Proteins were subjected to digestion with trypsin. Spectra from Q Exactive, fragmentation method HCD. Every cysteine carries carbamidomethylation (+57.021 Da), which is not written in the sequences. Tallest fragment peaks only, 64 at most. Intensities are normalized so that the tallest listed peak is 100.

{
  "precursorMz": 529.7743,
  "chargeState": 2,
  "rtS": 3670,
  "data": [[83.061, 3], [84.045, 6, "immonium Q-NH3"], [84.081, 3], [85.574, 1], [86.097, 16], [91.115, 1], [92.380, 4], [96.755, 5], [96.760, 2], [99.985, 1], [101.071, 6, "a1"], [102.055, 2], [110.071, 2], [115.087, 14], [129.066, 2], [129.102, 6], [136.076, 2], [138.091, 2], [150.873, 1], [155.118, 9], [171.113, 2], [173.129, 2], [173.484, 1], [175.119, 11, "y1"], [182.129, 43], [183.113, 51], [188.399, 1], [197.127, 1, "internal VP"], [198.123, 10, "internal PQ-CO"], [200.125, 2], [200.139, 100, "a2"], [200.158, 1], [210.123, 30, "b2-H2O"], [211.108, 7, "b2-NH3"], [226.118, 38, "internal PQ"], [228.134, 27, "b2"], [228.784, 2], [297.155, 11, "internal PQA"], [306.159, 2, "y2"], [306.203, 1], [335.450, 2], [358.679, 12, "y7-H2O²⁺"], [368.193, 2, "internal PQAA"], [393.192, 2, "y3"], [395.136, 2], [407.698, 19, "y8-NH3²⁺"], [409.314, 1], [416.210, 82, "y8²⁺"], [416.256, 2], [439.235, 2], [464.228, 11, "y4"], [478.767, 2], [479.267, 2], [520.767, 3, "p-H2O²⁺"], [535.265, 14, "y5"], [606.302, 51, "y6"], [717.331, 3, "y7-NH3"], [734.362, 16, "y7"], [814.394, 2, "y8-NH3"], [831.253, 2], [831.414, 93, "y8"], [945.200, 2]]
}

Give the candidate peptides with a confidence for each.
- QVPQAAASMR (confidence 99%)

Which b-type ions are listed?
b2.

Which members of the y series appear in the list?
y1, y2, y3, y4, y5, y6, y7 and y8.